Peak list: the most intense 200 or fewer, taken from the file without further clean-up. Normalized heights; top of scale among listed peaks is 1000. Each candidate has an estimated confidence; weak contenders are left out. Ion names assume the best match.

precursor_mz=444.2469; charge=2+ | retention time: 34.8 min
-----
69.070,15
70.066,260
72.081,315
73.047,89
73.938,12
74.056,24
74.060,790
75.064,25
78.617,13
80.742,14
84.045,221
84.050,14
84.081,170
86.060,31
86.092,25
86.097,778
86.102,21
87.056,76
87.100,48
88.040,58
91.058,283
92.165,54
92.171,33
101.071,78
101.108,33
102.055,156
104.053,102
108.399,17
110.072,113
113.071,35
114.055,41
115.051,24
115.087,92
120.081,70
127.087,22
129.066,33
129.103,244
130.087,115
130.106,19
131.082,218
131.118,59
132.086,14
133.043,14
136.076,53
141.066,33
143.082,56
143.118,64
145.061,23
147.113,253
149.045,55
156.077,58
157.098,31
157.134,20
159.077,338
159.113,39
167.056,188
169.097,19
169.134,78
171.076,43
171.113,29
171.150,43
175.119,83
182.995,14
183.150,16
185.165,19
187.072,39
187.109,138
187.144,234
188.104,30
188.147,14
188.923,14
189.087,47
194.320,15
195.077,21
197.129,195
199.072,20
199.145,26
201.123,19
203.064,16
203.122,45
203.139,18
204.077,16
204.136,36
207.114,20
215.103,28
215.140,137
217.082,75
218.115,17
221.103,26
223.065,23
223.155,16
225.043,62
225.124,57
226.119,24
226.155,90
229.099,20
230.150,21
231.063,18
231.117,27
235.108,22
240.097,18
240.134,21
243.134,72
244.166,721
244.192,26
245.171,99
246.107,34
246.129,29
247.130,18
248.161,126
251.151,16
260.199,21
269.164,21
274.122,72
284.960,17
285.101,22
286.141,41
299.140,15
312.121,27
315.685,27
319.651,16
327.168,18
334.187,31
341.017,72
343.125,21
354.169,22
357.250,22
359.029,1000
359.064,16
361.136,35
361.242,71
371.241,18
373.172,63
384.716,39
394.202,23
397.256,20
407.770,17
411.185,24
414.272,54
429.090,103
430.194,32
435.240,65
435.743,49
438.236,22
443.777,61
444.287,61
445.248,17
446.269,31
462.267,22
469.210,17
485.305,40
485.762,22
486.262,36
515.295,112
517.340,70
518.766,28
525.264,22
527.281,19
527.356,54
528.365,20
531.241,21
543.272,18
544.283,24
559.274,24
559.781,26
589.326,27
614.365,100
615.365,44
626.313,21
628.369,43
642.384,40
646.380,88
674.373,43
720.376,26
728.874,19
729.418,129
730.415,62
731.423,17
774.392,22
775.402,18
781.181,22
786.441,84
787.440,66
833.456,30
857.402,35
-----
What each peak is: 147.113 -> y1, 244.166 -> y2, 357.250 -> y3, 414.272 -> y4, 527.356 -> y5, 642.384 -> y6, 729.418 -> y7, 786.441 -> y8, 159.077 -> b2, 246.107 -> b3, 361.136 -> b4, 531.241 -> b6, 129.103 -> y1-H2O, 130.087 -> y1-NH3, 226.155 -> y2-H2O, 384.716 -> y8-H2O++, 141.066 -> b2-H2O, 343.125 -> b4-H2O, 626.313 -> b7-H2O, 74.060 -> a1, 131.082 -> a2, 218.115 -> a3, 435.240 -> p-H2O++, 286.141 -> internal-DLG, 373.172 -> internal-GSDL, 70.066 -> immonium P, 84.081 -> immonium K-NH3, 86.097 -> immonium L/I, 88.040 -> immonium D, 101.108 -> immonium K, 75.064 -> a1 isotope, 87.100 -> immonium L/I isotope, 130.106 -> y1-H2O isotope, 132.086 -> a2 isotope, 245.171 -> y2 isotope, 435.743 -> p-H2O++ isotope, 730.415 -> y7 isotope, 731.423 -> y7 2nd isotope, 787.440 -> y8 isotope
Match: TGSDLGIPK
Confidence: firm, 99%
Modifications: none
Theoretical neutral mass: 886.4760 Da
Matched intensity: 40%
Cleavages seen: 8 of 8
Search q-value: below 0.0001
Measured neutral mass: 886.479 Da

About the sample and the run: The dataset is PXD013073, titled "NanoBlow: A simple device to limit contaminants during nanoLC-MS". Sample origin: Mus musculus. Peptides were generated by digestion with trypsin. Instrument: Q Exactive; fragmentation: HCD.